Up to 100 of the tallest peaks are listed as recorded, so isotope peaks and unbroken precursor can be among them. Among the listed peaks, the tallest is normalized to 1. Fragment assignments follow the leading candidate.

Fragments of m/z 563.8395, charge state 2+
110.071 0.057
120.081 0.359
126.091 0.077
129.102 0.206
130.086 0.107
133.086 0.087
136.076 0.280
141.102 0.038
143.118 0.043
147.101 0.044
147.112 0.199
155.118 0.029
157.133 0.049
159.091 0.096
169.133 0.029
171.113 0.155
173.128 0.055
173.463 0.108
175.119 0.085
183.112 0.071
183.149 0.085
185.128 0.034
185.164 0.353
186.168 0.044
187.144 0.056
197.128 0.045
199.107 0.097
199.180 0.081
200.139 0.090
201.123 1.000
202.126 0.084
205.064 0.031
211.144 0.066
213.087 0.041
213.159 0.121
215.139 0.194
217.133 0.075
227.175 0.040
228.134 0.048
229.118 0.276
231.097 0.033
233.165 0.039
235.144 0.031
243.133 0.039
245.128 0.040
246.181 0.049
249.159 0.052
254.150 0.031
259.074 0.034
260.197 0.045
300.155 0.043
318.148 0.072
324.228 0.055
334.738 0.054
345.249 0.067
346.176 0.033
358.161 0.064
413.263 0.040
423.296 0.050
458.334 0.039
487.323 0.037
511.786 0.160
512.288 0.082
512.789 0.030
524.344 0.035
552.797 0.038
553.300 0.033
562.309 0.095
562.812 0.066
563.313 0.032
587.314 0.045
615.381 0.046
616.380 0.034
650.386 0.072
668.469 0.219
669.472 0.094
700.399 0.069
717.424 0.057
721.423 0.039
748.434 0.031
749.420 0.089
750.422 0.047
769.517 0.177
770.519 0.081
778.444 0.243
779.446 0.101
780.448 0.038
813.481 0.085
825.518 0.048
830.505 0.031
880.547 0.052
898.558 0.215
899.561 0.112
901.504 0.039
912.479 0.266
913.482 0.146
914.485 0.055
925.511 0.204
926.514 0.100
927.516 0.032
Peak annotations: 147.11 = y1 | 246.18 = y2 | 345.25 = y3 | 458.33 = y4 | 668.47 = y6 | 334.74 = y6 2+ | 769.52 = y7 | 898.56 = y8 | 229.12 = b2 | 358.16 = b3 | 129.10 = y1-H2O | 130.09 = y1-NH3 | 880.55 = y8-H2O | 201.12 = a2 | 324.23 = int(PII) | 423.30 = int(PIIV) | 202.13 = a2 iso1 | 669.47 = y6 iso1 | 770.52 = y7 iso1 | 899.56 = y8 iso1
Leading candidate: DLETPIIVVK (confidence 0.99)
Mods: none
Share of listed intensity explained: 34%
Observed mass: 1125.664 Da

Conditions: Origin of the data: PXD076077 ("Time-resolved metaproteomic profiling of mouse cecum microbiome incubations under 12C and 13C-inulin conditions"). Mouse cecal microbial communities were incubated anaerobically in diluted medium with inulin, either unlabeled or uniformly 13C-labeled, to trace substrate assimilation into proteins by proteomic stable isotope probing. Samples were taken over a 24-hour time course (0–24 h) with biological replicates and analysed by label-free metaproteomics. Proteins were cut into peptides with trypsin. Acquisition details: instrument Orbitrap Fusion, fragmentation HCD.